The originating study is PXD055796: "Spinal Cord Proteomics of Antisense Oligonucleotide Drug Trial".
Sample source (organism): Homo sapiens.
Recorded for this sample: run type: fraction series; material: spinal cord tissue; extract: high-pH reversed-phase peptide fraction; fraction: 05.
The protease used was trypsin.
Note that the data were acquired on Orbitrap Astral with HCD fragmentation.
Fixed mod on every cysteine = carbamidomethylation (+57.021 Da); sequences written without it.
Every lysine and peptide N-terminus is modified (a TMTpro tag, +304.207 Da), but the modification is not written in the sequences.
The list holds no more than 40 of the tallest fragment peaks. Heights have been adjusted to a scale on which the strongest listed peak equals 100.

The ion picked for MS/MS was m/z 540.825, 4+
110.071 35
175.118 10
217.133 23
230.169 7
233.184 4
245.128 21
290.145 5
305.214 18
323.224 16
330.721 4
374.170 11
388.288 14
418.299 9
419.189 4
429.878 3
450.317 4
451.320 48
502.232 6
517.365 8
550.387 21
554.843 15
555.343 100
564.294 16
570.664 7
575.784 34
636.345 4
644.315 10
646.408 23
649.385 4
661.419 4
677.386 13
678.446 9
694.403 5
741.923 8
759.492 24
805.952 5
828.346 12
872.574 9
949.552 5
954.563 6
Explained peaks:
cleaved tag: 305.214
PFE internal: 374.170
y1: 451.320
PFEQ internal: 502.232
y2: 550.387
b5^2: 555.343
b3: 564.294
a4: 649.385
y3-NH3: 661.419
b4: 677.386
y3: 678.446
b8^2: 741.923
b9^2: 805.952
y5: 954.563
Candidate peptides:
1. DSGLKPFEQVK (confidence 99%)
Monoisotopic mass: 2159.2772 Da
Share of listed intensity explained: 46%
Measured neutral mass: 2159.271 Da
Residues whose order the peaks leave open: D1-G3, F7-E8